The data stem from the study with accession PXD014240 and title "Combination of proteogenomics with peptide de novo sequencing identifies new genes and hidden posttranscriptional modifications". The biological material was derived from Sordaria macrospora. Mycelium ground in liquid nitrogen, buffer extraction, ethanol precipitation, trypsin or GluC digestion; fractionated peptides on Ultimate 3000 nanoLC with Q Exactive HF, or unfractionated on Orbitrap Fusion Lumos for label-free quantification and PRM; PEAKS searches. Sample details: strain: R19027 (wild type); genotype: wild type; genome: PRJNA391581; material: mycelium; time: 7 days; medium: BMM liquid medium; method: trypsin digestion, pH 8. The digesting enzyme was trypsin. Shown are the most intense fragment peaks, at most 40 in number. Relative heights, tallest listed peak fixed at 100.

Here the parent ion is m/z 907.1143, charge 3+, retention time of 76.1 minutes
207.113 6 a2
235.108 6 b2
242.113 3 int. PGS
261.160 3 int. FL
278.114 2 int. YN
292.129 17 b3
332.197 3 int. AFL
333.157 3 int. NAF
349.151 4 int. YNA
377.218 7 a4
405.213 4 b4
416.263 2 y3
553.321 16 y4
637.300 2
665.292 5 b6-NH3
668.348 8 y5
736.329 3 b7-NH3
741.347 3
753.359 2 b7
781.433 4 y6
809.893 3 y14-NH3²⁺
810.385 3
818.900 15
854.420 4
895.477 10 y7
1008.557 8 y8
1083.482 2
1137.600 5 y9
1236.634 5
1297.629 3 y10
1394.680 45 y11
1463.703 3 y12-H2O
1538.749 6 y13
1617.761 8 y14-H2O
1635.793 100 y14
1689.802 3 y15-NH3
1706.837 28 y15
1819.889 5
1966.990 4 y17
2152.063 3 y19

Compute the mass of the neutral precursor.
Take the m/z, subtract 1.00728, multiply what remains by 3, and you get 2718.321 Da.

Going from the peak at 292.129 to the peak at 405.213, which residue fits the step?
Gap: 113.084 | Match: leucine or isoleucine (L/I) | Residue mass: 113.084

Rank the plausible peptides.
AYGIYNAFLAPGSPC[Carbamidomethyl]ELNIDHQLR
Posterior probability: 99%

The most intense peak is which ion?
The ion y14 accounts for m/z 1635.793: the last 14 residues (PGSPCELNIDHQLR), charge 1+.

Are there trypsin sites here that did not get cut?
None.

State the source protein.
Developmental regulator flbA (SMACR_00901, A0A8S8ZN86), residues 674 to 697 (shared; other genes: 1).

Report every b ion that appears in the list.
b2, b3, b4 and b7.